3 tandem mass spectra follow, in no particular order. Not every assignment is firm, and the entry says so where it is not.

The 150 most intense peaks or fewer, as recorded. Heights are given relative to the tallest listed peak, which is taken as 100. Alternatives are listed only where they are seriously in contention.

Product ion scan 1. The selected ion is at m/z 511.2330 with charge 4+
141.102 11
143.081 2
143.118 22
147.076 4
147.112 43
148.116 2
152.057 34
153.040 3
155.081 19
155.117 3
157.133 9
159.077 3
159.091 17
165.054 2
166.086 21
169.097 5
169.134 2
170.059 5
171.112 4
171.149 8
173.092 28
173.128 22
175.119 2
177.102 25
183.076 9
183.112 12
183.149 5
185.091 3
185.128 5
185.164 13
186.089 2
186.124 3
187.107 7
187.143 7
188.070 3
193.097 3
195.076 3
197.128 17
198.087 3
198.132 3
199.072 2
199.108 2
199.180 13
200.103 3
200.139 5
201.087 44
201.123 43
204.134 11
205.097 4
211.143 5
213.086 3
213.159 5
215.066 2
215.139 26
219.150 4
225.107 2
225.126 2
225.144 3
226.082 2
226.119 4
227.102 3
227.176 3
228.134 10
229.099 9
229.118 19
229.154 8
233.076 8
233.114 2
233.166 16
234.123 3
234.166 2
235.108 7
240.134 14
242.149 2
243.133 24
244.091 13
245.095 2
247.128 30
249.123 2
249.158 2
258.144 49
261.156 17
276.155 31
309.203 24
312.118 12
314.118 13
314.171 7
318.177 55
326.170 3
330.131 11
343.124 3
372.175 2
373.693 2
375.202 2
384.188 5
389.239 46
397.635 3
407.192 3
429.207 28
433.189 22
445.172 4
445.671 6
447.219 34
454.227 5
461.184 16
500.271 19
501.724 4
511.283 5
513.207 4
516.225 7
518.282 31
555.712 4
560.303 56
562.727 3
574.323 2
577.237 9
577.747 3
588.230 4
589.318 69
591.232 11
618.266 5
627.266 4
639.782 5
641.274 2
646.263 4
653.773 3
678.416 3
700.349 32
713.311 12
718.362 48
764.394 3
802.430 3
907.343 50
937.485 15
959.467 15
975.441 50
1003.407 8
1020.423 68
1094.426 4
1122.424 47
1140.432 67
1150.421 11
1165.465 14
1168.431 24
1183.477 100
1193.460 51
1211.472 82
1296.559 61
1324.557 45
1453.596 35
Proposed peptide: AEDQELESLSAIEAELEK with a calcium ion in place of two protons (+37.947 Da) (unlocalised)
Match confidence: 0.90
Alternative assignments: nothing close
Protein: Chromogranin-A (Chga, P26339)
Protein positions: 435-452
Precursor neutral mass: 2040.903 Da
Ions assigned: 1183.477 a11, 1211.472 b11, 589.318 y5, 1140.432 b10, 1296.559 a12, 1193.460 b11-H2O, 258.144 y2-H2O, 718.362 y6, 1122.424 b10-H2O, 389.239 y3, 1324.557 b12, 201.087 b2, 147.112 y1, 1453.596 b13, 700.349 y6-H2O, 518.282 y4, 276.155 y2, 173.092 a2, 500.271 y4-H2O, 312.118 internal EAE-H2O, 330.131 internal EAE, 183.076 b2-H2O, 314.171 internal AIE, 372.175 internal ELE, 148.116 y1 M+1

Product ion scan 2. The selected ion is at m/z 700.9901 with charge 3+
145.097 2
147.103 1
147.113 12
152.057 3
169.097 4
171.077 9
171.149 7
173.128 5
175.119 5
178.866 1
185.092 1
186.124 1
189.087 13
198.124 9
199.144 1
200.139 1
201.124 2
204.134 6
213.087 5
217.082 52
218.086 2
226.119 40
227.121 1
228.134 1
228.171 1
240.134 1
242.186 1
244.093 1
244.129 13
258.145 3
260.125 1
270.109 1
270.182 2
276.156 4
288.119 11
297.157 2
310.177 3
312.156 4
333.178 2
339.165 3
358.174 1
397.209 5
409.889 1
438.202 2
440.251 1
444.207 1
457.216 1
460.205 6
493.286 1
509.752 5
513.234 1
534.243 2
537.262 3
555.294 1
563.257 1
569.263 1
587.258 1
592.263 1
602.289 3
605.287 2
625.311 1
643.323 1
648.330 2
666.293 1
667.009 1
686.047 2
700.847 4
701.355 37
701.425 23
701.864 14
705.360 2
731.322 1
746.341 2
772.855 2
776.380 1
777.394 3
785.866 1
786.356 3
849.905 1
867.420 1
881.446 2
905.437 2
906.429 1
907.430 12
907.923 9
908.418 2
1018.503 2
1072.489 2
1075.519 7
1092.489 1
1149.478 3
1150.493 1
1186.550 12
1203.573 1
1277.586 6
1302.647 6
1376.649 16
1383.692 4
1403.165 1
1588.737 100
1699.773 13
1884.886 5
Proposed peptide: TDAPQPDVKDEEGK[+57.0215]EEEK
Match confidence: 0.60
Alternative assignments: nothing close
Precursor neutral mass: 2099.948 Da
Ions assigned: 1588.737 y13, 217.082 b2, 226.119 internal PQ, 1376.649 y11, 189.087 a2, 244.129 internal KD, 1699.773 y14-NH3, 907.430 y15++, 147.113 y1, 288.119 b3, 198.124 internal PQ-CO, 1277.586 y10, 1884.886 y16, 213.087 internal PD, 169.097 internal AP, 312.156 internal PDV, 276.156 y2, 786.356 y13-NH3++, 258.145 y2-H2O, 605.287 y15+++, 218.086 b2 M+1, 534.243 y4, 297.157 internal APQ, 438.202 internal PQPD, 746.341 y12++, 270.109 b3-H2O, 785.866 y13-H2O++, 260.125 a3, 513.234 b5, 228.171 internal VK, 776.380 y6, 185.092 internal PD-CO, 440.251 internal PDVK, 227.121 internal PQ M+1, 444.207 y7-H2O++

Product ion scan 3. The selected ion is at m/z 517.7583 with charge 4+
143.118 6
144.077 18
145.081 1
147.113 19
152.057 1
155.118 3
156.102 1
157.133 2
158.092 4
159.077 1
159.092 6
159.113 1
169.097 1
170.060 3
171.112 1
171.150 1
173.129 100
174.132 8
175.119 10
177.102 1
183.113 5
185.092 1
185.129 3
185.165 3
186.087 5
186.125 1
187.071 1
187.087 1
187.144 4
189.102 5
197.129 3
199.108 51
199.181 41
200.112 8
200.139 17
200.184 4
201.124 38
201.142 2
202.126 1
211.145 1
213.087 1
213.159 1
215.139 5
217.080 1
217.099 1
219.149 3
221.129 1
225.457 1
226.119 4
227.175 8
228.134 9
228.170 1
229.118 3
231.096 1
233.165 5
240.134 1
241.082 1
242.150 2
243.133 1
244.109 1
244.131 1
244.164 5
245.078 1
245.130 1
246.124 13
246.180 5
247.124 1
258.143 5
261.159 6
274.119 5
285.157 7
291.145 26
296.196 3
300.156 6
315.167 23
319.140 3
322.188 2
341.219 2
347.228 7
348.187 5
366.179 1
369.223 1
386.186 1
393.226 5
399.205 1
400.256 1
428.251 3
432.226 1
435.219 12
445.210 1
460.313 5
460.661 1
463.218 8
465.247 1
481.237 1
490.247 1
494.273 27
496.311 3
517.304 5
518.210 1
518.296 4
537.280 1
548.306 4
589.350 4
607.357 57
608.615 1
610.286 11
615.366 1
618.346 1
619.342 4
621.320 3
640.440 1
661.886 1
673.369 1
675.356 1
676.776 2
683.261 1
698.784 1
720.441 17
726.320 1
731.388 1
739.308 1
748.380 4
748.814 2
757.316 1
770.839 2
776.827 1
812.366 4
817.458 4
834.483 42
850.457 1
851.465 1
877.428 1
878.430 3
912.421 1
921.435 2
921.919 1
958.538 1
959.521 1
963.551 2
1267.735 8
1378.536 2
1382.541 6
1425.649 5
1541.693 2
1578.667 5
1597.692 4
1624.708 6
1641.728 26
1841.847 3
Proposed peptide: LISLTDENALAGNEELTVK, carrying a calcium ion in place of two protons (+37.947 Da) at an undetermined site
Match confidence: 0.90
Alternative assignments: nothing close
Protein: Endoplasmin (Hsp90b1, P08113)
Protein positions: 117-135
Precursor neutral mass: 2067.004 Da
Ions assigned: 199.181 a2, 1641.728 y15, 147.113 y1, 227.175 b2, 347.228 y3, 1624.708 y15-NH3, 246.180 y2, 1425.649 y13, 460.313 y4, 200.184 a2 M+1, 812.366 y15-H2O++, 589.350 y5, 296.196 b3-H2O, 621.320 y12-NH3++, 1841.847 y17, 921.435 y17++, 770.839 y14++, 228.170 y2-H2O, 912.421 y17-H2O++

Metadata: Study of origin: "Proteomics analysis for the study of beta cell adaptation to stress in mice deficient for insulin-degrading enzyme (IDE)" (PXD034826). Species: Mus musculus. Enzymatic digestion was performed using trypsin. Spectra from timsTOF. Processing: isotope clusters collapsed and converted to charge 1; other peaks left as measured.